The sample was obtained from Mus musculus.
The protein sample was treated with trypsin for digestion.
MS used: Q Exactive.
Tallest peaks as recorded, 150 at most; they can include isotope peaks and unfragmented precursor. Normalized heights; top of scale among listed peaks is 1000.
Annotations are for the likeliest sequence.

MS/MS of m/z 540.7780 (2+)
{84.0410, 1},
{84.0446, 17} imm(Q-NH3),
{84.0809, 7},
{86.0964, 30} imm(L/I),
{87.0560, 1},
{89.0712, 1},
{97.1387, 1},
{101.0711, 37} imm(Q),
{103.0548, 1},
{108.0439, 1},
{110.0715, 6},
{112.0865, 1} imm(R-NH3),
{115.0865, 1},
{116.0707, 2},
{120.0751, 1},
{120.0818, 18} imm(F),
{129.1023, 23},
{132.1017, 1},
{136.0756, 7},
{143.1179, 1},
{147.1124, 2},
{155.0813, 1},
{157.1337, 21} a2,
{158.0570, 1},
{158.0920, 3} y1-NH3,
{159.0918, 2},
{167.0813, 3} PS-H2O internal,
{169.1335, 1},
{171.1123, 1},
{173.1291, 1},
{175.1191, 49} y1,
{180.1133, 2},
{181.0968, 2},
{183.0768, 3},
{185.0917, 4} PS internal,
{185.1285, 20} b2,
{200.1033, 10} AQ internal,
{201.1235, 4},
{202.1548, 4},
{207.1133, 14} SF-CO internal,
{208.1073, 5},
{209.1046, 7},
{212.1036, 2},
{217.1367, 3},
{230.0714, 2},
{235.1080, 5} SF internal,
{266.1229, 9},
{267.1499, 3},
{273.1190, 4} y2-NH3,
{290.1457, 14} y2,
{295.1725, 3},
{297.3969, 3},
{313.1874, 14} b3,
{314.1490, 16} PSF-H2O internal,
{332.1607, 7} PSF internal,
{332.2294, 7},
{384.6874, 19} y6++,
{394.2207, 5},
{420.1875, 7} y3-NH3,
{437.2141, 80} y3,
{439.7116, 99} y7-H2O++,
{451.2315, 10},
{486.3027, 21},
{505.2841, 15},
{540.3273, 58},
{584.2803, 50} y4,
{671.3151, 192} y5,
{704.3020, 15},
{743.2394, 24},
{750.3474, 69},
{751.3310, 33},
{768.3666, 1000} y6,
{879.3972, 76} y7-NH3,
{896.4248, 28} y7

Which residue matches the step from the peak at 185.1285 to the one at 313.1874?
Gap: 128.0589 | Match: glutamine (Q) | Residue mass: 128.0586

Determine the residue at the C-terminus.
Residue: arginine (R).

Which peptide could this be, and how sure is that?
LAQPSFFDR
Est. probability: 99%

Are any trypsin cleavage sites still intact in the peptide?
It has none.

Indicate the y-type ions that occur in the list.
y1, y2, y3, y4, y5, y6 and y7.

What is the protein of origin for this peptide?
Collagen alpha-2(VI) chain (Col6a2, Q02788), residues 1020 to 1028.

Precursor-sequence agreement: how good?
The expected m/z is 540.7773, making the error +1.3 ppm.